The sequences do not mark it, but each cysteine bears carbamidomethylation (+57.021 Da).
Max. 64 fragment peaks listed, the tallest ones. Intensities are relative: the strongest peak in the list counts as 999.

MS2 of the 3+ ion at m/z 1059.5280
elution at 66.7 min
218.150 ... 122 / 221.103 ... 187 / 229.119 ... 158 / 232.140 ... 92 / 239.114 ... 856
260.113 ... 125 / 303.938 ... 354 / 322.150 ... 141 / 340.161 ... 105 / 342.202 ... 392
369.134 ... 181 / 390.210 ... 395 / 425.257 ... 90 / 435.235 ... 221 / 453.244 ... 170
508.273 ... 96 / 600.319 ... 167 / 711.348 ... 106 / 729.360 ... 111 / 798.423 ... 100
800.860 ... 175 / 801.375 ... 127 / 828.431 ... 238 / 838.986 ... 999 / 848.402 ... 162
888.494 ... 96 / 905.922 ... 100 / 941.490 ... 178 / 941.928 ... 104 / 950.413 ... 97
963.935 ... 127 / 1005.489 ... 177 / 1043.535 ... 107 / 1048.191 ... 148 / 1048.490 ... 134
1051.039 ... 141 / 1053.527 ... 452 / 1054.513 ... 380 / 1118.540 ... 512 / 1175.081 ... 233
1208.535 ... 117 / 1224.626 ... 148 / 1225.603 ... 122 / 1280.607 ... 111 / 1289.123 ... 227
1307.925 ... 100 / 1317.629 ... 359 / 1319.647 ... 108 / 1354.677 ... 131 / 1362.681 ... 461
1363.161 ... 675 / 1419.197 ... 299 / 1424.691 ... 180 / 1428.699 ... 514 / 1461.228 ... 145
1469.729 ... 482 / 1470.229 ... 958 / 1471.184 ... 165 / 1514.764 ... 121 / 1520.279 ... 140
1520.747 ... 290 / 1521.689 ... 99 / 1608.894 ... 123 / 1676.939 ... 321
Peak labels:
mz,ion
390.210,y3 +NTR
1424.691,y11
848.402,y13(2+) +RD
905.922,y14(2+) +D
1005.489,y16(2+) +KA
1118.540,y18(2+) +PE
1175.081,y19(2+) +L
1224.626,y20(2+) +V
1289.123,y21(2+) +E
1362.681,y22(2+) +F
1419.197,y23(2+) +I
1469.729,y24(2+) +T
1520.279,y25(2+) +T
239.114,b2 +HT
340.161,b3 +T
453.244,b4 +I
600.319,b5 +F
729.360,b6 +E
828.431,b7 +V
1521.689,y12-H2O
1280.607,y21-NH3(2+)
1461.228,y24-NH3(2+)
221.103,b2-H2O
322.150,b3-H2O
435.235,b4-H2O
711.348,b6-H2O
1053.527,prec-H2O(3+)
229.119,internal EV
342.202,internal EVL
1470.229,y24(2+) iso1
Assignment: HTTIFEVLPEKADRDQYELLCLDNTR (secure)
Modifications: only the fixed ones; Chemical formula: C138H218N38O46S; Precursor error: +0.4 ppm; Share of listed intensity explained: 53%; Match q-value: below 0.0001; From protein: Serotransferrin (Tf, Q921I1); Protein positions: 226-251; Protein's organism: Mus musculus; Neutral mass: 3175.562 Da

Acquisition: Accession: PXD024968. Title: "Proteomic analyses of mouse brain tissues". The sample was sourced from Mus musculus. The peptides come from proteins digested with trypsin. Instrument: Q Exactive HF; fragmentation: HCD.